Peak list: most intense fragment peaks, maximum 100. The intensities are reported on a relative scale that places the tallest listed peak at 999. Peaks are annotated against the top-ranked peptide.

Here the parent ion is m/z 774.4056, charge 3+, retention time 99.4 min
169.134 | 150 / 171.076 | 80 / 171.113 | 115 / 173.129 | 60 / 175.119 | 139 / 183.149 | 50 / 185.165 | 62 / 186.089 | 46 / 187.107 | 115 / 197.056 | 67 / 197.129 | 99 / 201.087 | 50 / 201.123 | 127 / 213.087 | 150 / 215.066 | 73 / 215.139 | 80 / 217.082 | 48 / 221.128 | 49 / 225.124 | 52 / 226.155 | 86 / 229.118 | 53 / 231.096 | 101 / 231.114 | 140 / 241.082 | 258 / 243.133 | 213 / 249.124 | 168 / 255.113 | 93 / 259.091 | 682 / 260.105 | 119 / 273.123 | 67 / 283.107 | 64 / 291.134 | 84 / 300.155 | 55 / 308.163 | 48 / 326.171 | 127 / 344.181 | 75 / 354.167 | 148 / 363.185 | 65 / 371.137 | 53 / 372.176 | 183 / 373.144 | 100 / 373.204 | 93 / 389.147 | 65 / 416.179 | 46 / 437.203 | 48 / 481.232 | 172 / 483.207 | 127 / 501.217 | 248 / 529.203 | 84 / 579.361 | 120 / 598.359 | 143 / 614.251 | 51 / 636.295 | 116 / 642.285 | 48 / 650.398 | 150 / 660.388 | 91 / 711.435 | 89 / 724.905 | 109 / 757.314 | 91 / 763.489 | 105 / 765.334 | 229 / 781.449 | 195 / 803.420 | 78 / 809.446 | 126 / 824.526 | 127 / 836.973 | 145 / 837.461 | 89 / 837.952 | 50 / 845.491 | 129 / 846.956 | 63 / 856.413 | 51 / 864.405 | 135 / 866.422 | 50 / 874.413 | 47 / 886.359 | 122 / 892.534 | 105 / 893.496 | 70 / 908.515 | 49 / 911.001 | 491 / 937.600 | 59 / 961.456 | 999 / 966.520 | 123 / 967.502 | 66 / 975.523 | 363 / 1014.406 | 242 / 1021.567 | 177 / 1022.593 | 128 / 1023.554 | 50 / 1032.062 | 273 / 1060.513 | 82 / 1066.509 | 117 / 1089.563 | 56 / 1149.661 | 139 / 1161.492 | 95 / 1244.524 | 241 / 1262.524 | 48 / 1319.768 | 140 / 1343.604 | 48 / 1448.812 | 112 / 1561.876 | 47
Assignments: 231.096 = a2, 241.082 = b2-H2O, 259.091 = b2, 300.155 = internal IEG, 344.181 = a3, 354.167 = b3-H2O, 371.137 = internal EMQ-H2O, 372.176 = b3, 389.147 = internal EMQ, 483.207 = b4-H2O, 501.217 = b4, 579.361 = y4, 614.251 = b5-H2O, 650.398 = y5, 660.388 = y11 2+, 724.905 = y12 2+, 763.489 = y6, 781.449 = y13 2+, 836.973 = y14-NH3 2+, 892.534 = y7, 911.001 = y15 2+, 966.520 = y16-H2O 2+, 975.523 = y16 2+, 1021.567 = y8, 1023.554 = y17-NH3 2+, 1032.062 = y17 2+, 1149.661 = y9, 1319.768 = y11, 1448.812 = y12, 1561.876 = y13
Call: [+42.0106]-TDLEMQIEGLKEELAYLRK
Reliability: likely, 65%
Alternative assignments: n/a
Observed mass: 2320.195 Da

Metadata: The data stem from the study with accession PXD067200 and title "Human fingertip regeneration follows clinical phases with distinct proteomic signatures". The sample was prepared from Homo sapiens. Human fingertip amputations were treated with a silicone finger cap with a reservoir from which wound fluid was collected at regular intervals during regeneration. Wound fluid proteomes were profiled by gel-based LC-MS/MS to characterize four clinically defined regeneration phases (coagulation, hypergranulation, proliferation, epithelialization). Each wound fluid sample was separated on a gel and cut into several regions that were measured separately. Sample details: material: wound fluid; clinical group: fingertip amputation wound; treatment: silicone finger cap. Proteins were proteolysed with trypsin. Instrument | Q Exactive HF.